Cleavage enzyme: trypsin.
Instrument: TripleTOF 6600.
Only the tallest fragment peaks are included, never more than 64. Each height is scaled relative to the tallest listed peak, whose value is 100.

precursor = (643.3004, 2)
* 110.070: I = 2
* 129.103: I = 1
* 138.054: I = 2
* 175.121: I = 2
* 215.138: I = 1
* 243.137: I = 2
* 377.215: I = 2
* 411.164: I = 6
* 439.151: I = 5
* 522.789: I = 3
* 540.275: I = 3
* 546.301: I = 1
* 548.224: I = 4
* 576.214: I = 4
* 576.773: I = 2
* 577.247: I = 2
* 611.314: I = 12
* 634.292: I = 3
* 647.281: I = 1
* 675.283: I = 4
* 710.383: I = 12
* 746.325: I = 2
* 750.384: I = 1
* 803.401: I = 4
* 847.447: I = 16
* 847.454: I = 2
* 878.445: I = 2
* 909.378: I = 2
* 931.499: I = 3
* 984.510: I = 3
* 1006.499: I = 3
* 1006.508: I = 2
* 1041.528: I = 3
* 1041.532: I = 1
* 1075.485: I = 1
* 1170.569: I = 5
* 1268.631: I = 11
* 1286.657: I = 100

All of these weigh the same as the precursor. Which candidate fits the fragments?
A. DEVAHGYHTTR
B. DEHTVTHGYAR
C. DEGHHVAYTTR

Best fit: C
Tally of matched b and y ions: 5 for A, 4 for B and 14 for C.

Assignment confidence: 99%
Labelled peaks:
mz,ion
847.447,y7
611.314,y5
710.383,y6
411.164,a4
439.151,b4
1170.569,y10
675.283,b6
576.214,b5
548.224,a5
1041.528,y9
634.292,p-H2O^2
984.510,y8
540.275,y4
377.215,y3
746.325,b7
110.070,immonium H
909.378,b8
175.121,y1
576.773,y10-H2O^2